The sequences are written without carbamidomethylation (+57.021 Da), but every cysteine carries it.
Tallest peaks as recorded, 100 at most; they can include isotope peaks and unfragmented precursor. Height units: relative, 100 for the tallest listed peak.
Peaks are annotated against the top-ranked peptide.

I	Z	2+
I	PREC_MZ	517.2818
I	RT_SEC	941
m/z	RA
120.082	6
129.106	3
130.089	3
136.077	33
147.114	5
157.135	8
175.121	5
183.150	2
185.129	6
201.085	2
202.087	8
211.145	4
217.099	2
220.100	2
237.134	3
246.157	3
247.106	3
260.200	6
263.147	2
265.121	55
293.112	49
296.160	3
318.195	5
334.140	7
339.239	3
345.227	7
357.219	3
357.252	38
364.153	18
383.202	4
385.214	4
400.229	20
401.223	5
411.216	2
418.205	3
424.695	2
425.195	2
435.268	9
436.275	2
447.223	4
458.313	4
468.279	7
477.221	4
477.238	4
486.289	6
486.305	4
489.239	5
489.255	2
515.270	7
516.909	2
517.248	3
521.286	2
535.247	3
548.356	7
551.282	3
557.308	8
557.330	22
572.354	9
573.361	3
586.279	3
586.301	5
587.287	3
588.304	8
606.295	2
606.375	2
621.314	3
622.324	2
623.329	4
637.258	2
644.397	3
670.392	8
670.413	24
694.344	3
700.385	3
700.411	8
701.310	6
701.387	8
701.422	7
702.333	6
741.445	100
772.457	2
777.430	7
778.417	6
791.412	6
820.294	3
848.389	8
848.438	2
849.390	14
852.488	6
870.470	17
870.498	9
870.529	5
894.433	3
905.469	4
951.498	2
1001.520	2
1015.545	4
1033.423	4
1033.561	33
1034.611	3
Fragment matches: 147.114 (y1 +K), 260.200 (y2 +L), 357.252 (y3 +P), 486.289 (y4 +E), 557.330 (y5 +A), 670.413 (y6 +L), 741.445 (y7 +A), 870.498 (y8 +E), 293.112 (b2 +YE), 364.153 (b3 +A), 477.238 (b4 +L), 130.089 (y1-NH3), 339.239 (y3-H2O), 468.279 (y4-H2O), 852.488 (y8-H2O), 265.121 (a2), 1033.561 (precursor), 157.135 (internal AL-CO), 183.150 (internal PL-CO), 185.129 (internal AL), 211.145 (internal PL), 136.077 (immonium Y)
Ranking:
1. YEALAEPLK (confidence 99%)
Calculated mass: 1032.5492 Da; Precursor error: -0.1 ppm; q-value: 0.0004; Order taken from the database: none
Probable co-eluting peptide: HVVVIGDGAGANIVAR (3+), giving 175.121 (y1), 237.134 (b2), 246.157 (y2), 345.227 (y3), 458.313 (y4), 548.356 (b5), 572.354 (y5), 700.411 (y7), 777.430 (b8)

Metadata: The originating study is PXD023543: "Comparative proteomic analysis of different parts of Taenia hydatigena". Origin (species): Taenia hydatigena. Proteins were subjected to digestion with trypsin. Instrument used: TripleTOF 5600.